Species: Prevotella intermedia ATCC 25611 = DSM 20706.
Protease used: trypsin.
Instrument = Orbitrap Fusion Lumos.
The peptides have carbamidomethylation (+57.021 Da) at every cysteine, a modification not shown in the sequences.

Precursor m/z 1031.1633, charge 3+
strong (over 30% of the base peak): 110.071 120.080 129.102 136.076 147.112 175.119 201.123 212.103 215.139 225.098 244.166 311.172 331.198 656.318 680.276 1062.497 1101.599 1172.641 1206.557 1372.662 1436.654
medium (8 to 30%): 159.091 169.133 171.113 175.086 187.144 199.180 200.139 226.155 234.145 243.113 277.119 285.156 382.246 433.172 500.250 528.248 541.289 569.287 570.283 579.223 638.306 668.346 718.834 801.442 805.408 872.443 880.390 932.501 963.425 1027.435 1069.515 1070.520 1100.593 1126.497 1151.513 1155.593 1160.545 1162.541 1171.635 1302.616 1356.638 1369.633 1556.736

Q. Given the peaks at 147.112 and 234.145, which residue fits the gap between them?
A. Observed 87.033, residue mass 87.032, matched to serine (S).

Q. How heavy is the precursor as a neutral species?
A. Subtract 1.00728 from the m/z and multiply the result by 3: 3090.468 Da.

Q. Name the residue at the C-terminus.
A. That is lysine (K).

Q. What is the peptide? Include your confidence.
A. VTFEYKSDVLGTTDVPNVVM(ox)TVTDDDSK
Conf.: 99%

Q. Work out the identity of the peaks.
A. imm F = 120.080; y1-H2O+ = 129.102; imm Y = 136.076; y1+ = 147.112; y3++ = 175.086; b2+ = 201.123; y2+ = 234.145; int VPN = 311.172; y5+ = 579.223; y6+ = 680.276; y13++ = 718.834; y8+ = 880.390; y9-CH4SO+ = 963.425; y9+ = 1027.435; y10-CH4SO+ = 1062.497; b9+ = 1069.515; b9+ isotope = 1070.520; y10+ = 1126.497; y22++ = 1162.541; y25++ = 1372.662; y13+ = 1436.654; b14+ = 1556.736

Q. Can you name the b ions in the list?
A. b2, b9 and b14.

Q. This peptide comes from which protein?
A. Uncharacterized protein (CTM46_08640, A0A2D3LLM4), residues 78 to 105 (shared; other genes: 8).

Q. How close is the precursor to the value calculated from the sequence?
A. The error is +2.9 ppm, given a calculated m/z of 1031.1603.